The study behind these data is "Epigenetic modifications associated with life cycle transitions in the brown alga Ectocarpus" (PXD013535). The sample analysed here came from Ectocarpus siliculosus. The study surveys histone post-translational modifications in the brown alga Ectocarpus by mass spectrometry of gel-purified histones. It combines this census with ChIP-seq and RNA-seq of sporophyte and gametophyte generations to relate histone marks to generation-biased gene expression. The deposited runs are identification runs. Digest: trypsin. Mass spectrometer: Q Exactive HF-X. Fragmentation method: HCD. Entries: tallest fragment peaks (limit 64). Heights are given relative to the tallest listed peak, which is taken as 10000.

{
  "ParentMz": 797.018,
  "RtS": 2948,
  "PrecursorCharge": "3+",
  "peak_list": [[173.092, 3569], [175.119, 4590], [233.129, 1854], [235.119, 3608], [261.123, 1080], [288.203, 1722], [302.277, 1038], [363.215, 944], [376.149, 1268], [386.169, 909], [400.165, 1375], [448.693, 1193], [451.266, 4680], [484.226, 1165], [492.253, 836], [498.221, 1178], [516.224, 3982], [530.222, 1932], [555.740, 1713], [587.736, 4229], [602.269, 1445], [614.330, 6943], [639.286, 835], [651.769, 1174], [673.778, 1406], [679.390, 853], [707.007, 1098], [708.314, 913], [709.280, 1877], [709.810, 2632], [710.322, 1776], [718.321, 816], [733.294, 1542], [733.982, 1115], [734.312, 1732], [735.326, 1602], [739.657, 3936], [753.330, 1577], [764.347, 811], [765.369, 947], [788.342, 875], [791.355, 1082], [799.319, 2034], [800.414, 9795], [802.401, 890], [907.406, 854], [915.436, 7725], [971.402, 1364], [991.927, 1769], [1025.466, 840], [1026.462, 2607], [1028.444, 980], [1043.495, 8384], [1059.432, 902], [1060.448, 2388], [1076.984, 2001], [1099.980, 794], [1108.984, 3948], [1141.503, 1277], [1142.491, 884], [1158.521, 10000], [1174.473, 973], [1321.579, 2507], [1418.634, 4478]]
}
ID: TAPHKEM(+15.99)C(+57.02)PYDQDWYYIR
Est. probability: 99%
Modified residues: oxidation on M7 and carbamidomethylation on C8
Calculated mass: 2388.0303 Da
Intensity explained: 67%
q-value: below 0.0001
Source protein: 40S ribosomal protein S19 (Esi_0187_0055, D7FP92)
Location: 44-61
Observed mass: 2388.032 Da
Stretches of unproven order: T1-A2, K5-C8
Annotation:
mz,ion
173.092,b2
175.119,y1
233.129,PY-CO internal
235.119,PH internal
261.123,PY internal
288.203,y2
363.215,PHK internal
376.149,PYD internal
451.266,y3
492.253,PHKE internal
614.330,y4
673.778,b11++
739.657,y16+++
799.319,PHKEM(+15.99)C(+57.02) internal
800.414,y5
907.406,b8-CH4SO
915.436,y6
971.402,b8
991.927,y14++
1026.462,y7-NH3
1043.495,y7
1060.448,y15++
1076.984,y16-CH4SO++
1099.980,y16-H2O++
1108.984,y16++
1141.503,y8-NH3
1158.521,y8
1321.579,y9
1418.634,y10